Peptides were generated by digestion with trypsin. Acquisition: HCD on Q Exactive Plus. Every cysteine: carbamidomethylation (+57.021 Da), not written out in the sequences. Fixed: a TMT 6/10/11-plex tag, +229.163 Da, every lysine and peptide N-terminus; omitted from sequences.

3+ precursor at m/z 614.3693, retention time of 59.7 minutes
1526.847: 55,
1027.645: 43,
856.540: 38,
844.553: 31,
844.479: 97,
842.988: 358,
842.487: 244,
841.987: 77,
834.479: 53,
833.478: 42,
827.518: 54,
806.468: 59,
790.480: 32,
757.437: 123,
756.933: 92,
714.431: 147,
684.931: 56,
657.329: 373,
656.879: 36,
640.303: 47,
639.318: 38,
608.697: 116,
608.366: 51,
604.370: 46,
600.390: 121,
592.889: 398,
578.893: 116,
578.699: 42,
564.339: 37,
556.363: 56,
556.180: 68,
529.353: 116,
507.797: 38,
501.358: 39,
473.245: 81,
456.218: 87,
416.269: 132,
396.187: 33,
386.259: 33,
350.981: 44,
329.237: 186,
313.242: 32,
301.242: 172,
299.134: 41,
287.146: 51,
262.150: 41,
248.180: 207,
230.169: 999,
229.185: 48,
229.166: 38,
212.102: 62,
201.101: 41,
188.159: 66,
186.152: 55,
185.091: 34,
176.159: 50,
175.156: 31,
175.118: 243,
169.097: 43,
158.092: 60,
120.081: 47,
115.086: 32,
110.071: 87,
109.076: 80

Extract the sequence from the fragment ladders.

Precursor neutral mass is 1840.086 Da (m/z 614.3693, charge state 3+).

Beginning at water plus a proton (19.018), read the y ions from the C-terminus:
y1 175.118: +156.100 = R
y2 262.150: +87.032 = S
y4 473.245: +211.095 = a gap, perhaps N + P
y6 657.329: +184.084 = a gap, perhaps P + S
From: last y ion; to: whole peptide (MH+); difference: 1183.76 = an unassigned stretch

b series | from N-terminus | start H+ (1.007):
b1 329.237: +328.230 = V with the terminal +229.16
b2 416.269: +87.032 = S
b3 529.353: +113.084 = L/I
b4 600.390: +71.037 = A
b5 714.431: +114.041 = N
b6 827.518: +113.087 = L/I

b 827.518 plus y 657.329 differs from the neutral mass plus two protons by 357.25 = K(+229.16)

Together the steps give VSLANLK[184.084 Da][211.095 Da]SR, with each open stretch written as its mass. L stands for leucine or isoleucine, which have the same mass.

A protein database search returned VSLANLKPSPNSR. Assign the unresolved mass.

184.084: PS, 184.085 by calculation
211.095: PN, 211.096 by calculation
The whole peptide comes to 1840.094 Da, against 1840.086 measured.

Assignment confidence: near certain
Peak labels:
y1 +R: 175.118
y2 +S: 262.150
y4 +PN: 473.245
y6 +PS: 657.329
y7^2+ +K: 507.797
y8^2+ +L: 564.339
y10^2+ +AN: 656.879
y12^2+ +SL: 756.933
b1 +V: 329.237
b2 +S: 416.269
b3 +L: 529.353
b4 +A: 600.390
b5 +N: 714.431
b6 +L: 827.518
b7^2+ +K: 592.889
b9^2+ +PS: 684.931
b11^2+ +PN: 790.480
y1-NH3: 158.092
y4-NH3: 456.218
y6-H2O: 639.318
y6-NH3: 640.303
a1: 301.242
a3: 501.358
prec-H2O^3+: 608.366
prec-NH3^3+: 608.697
int PS: 185.091
int PN: 212.102
int SPN: 299.134
int PSPN: 396.187
tag ion: 230.169
y12^2+ isotope: 757.437